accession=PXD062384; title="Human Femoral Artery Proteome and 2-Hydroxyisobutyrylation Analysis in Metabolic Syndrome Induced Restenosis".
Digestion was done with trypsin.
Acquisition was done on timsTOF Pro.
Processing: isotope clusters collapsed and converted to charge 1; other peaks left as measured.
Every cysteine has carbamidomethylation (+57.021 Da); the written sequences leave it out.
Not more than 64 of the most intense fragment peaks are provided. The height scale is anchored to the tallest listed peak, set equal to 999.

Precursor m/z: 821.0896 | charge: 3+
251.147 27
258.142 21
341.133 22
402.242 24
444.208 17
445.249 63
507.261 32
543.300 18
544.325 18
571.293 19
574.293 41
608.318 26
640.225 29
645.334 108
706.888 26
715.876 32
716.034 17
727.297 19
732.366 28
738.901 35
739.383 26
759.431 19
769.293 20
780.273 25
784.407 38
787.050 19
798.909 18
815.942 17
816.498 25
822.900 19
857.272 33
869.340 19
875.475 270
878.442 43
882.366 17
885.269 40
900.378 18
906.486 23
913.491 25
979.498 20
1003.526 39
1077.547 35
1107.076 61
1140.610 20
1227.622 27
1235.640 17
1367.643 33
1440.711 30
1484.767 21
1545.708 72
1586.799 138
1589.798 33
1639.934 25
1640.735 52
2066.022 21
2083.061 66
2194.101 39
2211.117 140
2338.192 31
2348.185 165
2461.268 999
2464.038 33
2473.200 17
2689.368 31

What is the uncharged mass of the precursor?
2460.247 Da, which is the difference m/z − 1.00728 multiplied by 3.

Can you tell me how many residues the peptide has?
A total of 22 residues.

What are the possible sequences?
IHQQELEVGISSHQPSFAALNR
Probability: 0.99

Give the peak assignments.
402.242 y3, 544.325 y5, 875.475 y8, 1003.526 y9, 1140.610 y10, 1227.622 y11, 1484.767 y14, 913.491 y17++, 2083.061 y19, 2211.117 y20, 2348.185 y21, 251.147 b2, 507.261 b4, 878.442 b7, 1586.799 b14, 2066.022 y19-NH3, 2194.101 y20-NH3, 732.366 b6-NH3, 1440.711 b13-H2O, 2461.268 precursor

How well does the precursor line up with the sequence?
Taking 821.0909 as the calculated m/z, the error equals -1.6 ppm.